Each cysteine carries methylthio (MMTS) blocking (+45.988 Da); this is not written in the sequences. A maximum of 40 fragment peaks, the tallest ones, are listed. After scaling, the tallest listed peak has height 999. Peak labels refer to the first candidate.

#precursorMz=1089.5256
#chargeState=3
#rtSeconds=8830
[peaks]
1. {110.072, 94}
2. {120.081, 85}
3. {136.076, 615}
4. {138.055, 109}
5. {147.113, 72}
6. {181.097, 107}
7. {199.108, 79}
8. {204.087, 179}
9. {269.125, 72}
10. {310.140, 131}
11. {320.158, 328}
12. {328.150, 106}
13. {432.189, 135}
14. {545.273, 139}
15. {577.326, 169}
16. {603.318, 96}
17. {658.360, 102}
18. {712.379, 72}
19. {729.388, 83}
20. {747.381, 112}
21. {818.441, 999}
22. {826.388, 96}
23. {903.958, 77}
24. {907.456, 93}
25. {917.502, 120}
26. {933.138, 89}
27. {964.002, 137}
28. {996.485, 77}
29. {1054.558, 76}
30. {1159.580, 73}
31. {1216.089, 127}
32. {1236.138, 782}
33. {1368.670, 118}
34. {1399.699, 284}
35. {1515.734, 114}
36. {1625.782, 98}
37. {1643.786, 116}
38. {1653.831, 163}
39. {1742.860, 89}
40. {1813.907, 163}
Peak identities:
imm H	110.072
imm F	120.081
imm Y	136.076
y1	147.113
int. PT-H2O	181.097
int. PT	199.108
b3	320.158
y5	577.326
y8	818.441
y17++	907.456
y9	917.502
y18++	964.002
y10	1054.558
y23++	1236.138
y13	1368.670
y26++	1399.699
y14	1515.734
y15-H2O	1625.782
y15	1643.786
y16	1742.860
y17	1813.907
Rank 1: VGYCPTEPGNYIIAVQFGEQHVPGSPFSVK
Confidence in the match: 90%
Modifications: only the fixed ones | Chemical formula: C149H220N36O43S2 | Calculated mass: 3265.5576 Da | Precursor mass error: -0.8 ppm | Backbone bonds with an ion: 14 of 29 | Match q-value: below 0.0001 | Organism: Gallus gallus | Order taken from the database: V1-Y3, P5-E7, P8-I12, G18-Q20, P23-S25, P26-V29

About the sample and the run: The sample was prepared from Gallus gallus. Experimental condition: strain: specific-pathogen-free White Leghorn; material: spleen; time: 4 days post-infection. Proteins were proteolysed with trypsin. The instrument in this experiment was Q Exactive.